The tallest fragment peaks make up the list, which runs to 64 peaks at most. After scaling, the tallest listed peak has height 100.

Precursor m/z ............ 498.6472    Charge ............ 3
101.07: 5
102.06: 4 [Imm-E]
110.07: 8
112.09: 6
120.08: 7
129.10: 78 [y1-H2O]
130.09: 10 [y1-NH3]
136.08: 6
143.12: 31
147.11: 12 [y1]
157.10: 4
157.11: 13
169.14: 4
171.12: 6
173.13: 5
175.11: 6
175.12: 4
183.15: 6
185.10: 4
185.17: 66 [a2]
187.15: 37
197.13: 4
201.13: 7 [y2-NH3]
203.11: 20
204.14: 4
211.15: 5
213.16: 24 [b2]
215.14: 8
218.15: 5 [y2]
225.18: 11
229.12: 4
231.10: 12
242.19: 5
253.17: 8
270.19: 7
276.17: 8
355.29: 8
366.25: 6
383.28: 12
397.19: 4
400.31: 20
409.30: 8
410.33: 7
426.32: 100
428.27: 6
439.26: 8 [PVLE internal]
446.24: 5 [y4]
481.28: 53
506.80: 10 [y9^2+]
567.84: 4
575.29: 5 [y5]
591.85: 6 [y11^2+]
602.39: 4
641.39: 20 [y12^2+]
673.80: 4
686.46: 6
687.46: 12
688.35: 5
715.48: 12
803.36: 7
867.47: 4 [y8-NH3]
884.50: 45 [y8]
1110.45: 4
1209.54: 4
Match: VIVGIKPVLENNAK (99%)
Mods: none; Monoisotopic mass: 1492.8977 Da; Precursor error: +14.7 ppm; From protein: Signal transduction histidine-protein kinase ArlS (BTBSAS_20221, A0A1D2KQU3); Measured neutral mass: 1492.920 Da; Order not shown by the fragments: V1-I2, G4-I5, P7-L9

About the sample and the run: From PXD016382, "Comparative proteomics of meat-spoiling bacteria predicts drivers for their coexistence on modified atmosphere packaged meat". Digestion of the proteins employed trypsin. Instrument: Q Exactive HF-X, HCD.